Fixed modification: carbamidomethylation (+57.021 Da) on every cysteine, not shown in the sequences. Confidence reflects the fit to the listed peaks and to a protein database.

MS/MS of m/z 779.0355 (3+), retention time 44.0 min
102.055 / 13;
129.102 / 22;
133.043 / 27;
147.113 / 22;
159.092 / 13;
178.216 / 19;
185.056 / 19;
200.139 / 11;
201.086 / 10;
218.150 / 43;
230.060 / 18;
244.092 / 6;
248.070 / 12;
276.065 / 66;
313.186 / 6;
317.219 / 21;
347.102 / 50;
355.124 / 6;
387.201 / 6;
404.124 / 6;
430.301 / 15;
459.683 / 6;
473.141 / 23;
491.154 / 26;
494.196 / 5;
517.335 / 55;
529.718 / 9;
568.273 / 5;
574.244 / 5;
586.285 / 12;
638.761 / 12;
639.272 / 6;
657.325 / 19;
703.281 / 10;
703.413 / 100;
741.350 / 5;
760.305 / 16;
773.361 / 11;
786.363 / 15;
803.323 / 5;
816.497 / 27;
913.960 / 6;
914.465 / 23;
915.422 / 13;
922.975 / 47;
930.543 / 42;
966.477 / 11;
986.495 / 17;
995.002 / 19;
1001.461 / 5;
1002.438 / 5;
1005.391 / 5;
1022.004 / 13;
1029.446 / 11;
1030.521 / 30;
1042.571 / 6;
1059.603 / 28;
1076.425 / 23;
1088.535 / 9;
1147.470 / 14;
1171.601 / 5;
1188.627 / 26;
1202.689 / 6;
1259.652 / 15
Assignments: y(1) +K (147.113) | y(2) +A (218.150) | y(3) +V (317.219) | y(4) +L (430.301) | y(5) +S (517.335) | y(6) +W (703.413) | y(7) +L (816.497) | y(8) +N (930.543) | y(10) +EE (1188.627) | y(11) +A (1259.652) | y(17)^2+ (922.975) | y(18)^2+ +S (966.477) | y(19)^2+ +G (995.002) | y(20)^2+ +A (1030.521) | b(2) +CD (276.065) | b(3) +A (347.102) | b(4) +G (404.124) | b(5) +S (491.154) | b(9)^2+ (459.683) | b(10) +S (1005.391) | b(11) +A (1076.425) | b(12) +A (1147.470) | b(12)^2+ (574.244) | b(13)^2+ +E (638.761) | b(14)^2+ +E (703.281) | b(15)^2+ +N (760.305) | y(1)-H2O (129.102) | y(2)-H2O (200.139) | y(9)-NH3 (1042.571) | y(10)-NH3 (1171.601) | y(17)-H2O^2+ (913.960) | y(17)-NH3^2+ (914.465) | y(19)-NH3^2+ (986.495) | y(20)-NH3^2+ (1022.004) | b(5)-H2O (473.141) | b(10)-H2O^2+ (494.196) | b(11)-H2O^2+ (529.718) | a(1) (133.043) | a(2) (248.070) | p-NH3^3+ (773.361) | internal-AE (201.086) | internal-EN (244.092) | internal-PSK (313.186) | internal-LWS (387.201) | internal-PSKDSA (586.285) | Imm-E (102.055) | Imm-W (159.092) | b(13)^2+ isotope (639.272)
What it could be:
* CDAGSPSKDSAAEENLWSLVAK, almost certain
Mods: only the fixed ones
Precursor error: +2.1 ppm
Share of listed intensity explained: 84%
Cleavages seen: 17 of 21
Residues whose order the peaks leave open: C1-D2, P6-D9

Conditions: Conditions of this sample: run type: standard; material: synthetic tryptic peptide pool. Recorded with HCD fragmentation (instrument: Orbitrap Fusion ETD). Source: synthetic peptides.